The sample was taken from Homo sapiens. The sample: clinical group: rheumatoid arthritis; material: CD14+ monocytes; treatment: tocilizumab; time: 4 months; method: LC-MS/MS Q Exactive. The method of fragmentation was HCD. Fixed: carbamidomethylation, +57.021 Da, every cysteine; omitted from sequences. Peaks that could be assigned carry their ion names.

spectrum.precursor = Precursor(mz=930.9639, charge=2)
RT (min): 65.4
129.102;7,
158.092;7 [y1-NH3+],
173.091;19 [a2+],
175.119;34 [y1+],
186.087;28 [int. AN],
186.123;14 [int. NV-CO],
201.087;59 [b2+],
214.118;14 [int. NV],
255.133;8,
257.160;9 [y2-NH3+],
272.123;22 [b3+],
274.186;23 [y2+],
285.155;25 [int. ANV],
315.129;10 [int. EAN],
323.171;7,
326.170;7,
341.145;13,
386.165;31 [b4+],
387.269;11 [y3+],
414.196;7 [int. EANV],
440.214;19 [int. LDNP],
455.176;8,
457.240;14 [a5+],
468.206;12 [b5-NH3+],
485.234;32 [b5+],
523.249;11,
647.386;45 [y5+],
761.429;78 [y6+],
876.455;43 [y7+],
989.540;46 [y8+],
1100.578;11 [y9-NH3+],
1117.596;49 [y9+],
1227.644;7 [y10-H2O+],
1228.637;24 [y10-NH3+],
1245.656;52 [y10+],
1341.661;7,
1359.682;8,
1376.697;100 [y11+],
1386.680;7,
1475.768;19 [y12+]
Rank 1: AEANVMQQLDNPYIVR 99%
Modified residues: none
Chemical formula: C80H129N23O26S
Backbone bonds with an ion: 13 of 15
Source protein: Tyrosine-protein kinase SYK (SYK, P43405)
Species: Homo sapiens
Measured neutral mass: 1859.913 Da